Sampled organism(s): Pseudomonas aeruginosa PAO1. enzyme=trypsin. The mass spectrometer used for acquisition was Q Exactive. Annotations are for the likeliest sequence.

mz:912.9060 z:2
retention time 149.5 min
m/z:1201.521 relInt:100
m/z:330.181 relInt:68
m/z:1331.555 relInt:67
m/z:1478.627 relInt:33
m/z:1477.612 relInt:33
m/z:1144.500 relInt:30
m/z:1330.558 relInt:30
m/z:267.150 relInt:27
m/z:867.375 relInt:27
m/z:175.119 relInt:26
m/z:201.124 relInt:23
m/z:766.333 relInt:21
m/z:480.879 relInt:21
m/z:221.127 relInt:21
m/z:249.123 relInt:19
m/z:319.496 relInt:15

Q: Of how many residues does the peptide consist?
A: Length: 15 residues.

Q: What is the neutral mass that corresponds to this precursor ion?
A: In daltons, 1823.797, from (m/z − 1.00728) × 2.

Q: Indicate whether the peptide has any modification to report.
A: Negative.

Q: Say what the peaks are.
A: y1 = 175.119; y6 = 766.333; y7 = 867.375; y9 = 1144.500; y10 = 1201.521; y11 = 1330.558; y12 = 1477.612; b2 = 201.124; b3-H2O = 330.181; int TF-CO = 221.127; int TF = 249.123; y12 M+1 = 1478.627

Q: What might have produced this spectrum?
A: VTFFEGNYTEFEADR (prob. 99%)

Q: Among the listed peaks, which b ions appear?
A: b2.

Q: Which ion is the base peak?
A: Peak at m/z 1201.521, assigned y10: the last 10 residues (GNYTEFEADR), charge 1+.